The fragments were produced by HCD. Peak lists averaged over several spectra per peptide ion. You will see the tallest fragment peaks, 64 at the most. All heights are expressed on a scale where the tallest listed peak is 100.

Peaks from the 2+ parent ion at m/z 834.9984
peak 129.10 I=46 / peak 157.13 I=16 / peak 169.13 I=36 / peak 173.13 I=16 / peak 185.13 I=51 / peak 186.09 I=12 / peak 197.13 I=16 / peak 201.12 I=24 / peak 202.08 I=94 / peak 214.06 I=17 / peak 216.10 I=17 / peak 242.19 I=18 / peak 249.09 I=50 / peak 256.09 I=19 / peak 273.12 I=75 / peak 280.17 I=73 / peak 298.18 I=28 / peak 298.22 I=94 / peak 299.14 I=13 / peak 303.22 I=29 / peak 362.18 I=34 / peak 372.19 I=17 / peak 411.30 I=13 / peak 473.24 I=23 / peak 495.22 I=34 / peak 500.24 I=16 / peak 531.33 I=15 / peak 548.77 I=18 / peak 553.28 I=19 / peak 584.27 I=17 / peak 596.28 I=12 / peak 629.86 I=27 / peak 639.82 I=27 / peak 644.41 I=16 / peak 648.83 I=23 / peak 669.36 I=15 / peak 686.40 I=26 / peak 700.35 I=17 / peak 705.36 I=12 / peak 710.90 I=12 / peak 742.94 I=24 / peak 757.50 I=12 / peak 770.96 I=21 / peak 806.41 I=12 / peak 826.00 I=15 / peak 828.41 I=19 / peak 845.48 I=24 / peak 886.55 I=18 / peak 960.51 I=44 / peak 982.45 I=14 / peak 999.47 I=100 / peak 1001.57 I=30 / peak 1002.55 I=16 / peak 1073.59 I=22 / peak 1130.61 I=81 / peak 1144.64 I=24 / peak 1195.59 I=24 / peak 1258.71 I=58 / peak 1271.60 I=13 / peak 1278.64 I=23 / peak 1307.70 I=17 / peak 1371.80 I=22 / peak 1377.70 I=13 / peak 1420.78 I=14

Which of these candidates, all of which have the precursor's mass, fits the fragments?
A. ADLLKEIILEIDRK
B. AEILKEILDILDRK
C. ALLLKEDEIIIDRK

C: ALLLKEDEIIIDRK.

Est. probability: 99%
Annotation: 298.22 -> b3, 1130.61 -> y9, 1258.71 -> y10, 185.13 -> b2, 129.10 -> y1-H2O, 1001.57 -> y8, 303.22 -> y2, 629.86 -> y10(2+), 686.40 -> y11(2+), 742.94 -> y12(2+), 1371.80 -> y11, 157.13 -> a2, 644.41 -> y5, 826.00 -> p-H2O(2+), 531.33 -> y4, 411.30 -> b4, 757.50 -> y6